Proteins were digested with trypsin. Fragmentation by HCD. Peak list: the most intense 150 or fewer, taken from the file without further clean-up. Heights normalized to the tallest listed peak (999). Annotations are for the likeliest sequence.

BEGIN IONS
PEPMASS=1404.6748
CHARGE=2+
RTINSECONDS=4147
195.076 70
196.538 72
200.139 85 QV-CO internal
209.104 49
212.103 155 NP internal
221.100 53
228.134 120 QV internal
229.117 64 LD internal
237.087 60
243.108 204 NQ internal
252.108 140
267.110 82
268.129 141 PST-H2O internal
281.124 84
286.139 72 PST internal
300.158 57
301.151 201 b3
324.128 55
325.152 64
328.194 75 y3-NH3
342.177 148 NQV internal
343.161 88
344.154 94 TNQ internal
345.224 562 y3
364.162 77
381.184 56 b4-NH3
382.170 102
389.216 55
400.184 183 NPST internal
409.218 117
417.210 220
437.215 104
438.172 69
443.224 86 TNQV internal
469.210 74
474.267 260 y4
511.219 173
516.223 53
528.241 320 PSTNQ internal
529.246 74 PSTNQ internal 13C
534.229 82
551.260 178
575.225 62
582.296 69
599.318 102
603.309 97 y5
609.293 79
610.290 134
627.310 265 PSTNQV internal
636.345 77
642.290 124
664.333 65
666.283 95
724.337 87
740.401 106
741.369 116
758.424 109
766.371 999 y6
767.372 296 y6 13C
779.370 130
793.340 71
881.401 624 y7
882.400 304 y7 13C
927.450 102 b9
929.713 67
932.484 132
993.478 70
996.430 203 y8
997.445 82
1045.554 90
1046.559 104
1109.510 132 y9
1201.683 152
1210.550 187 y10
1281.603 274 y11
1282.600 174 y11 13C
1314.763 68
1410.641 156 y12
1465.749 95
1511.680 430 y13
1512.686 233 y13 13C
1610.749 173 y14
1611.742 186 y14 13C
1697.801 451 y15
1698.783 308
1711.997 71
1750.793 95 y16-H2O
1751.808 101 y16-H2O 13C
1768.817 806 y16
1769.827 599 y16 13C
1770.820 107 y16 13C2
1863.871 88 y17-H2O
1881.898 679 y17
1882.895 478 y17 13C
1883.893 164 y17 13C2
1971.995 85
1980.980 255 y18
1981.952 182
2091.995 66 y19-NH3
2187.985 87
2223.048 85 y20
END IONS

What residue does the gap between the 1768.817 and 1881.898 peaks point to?
The gap amounts to 113.081; the matching residue is leucine or isoleucine (L/I) at residue mass 113.084.

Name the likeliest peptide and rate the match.
1. SVNPSTNQVIASVTEATLDDYEEGLR (0.99)